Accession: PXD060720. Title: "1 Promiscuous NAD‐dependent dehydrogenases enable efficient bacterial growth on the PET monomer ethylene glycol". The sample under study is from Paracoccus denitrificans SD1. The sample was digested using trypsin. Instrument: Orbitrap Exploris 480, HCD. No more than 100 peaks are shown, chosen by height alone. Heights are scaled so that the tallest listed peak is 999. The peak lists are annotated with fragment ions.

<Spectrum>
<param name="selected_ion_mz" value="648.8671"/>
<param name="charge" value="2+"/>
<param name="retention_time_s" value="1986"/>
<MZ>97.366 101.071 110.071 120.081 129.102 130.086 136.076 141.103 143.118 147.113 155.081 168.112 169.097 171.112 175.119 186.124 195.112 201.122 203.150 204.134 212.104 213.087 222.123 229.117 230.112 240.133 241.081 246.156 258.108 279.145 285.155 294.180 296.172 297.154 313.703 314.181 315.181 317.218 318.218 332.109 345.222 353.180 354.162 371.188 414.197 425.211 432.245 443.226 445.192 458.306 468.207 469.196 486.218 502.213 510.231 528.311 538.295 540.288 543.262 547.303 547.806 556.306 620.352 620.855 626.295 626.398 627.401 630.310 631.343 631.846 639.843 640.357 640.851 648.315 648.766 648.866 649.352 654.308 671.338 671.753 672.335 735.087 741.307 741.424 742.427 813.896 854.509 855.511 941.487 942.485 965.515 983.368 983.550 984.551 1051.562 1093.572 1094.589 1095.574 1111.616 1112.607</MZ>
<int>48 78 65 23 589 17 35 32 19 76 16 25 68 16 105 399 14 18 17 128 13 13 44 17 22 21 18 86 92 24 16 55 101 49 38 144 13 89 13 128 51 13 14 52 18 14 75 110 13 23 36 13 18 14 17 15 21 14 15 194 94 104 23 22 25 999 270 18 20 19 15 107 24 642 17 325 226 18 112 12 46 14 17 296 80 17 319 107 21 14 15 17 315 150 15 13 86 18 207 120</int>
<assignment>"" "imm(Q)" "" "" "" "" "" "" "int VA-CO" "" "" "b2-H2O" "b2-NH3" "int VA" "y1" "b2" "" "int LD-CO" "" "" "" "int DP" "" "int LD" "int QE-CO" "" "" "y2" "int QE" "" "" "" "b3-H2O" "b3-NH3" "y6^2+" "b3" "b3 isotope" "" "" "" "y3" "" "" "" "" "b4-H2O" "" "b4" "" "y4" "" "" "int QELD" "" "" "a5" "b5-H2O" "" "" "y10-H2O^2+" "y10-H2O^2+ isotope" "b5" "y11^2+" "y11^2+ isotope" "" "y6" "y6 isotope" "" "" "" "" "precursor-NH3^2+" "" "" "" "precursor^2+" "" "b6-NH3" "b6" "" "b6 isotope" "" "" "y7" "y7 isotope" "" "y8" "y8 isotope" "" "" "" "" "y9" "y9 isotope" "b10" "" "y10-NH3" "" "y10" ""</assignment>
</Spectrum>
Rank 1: GKQELDPALVAR, confident, 99%
Molecular formula: C56H97N17O18
Explained intensity: 64%
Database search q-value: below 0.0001
Source protein: Iminosuccinate reductase (bhcD, A1B8Z0)
Position in protein: 225-236
Observed mass: 1295.720 Da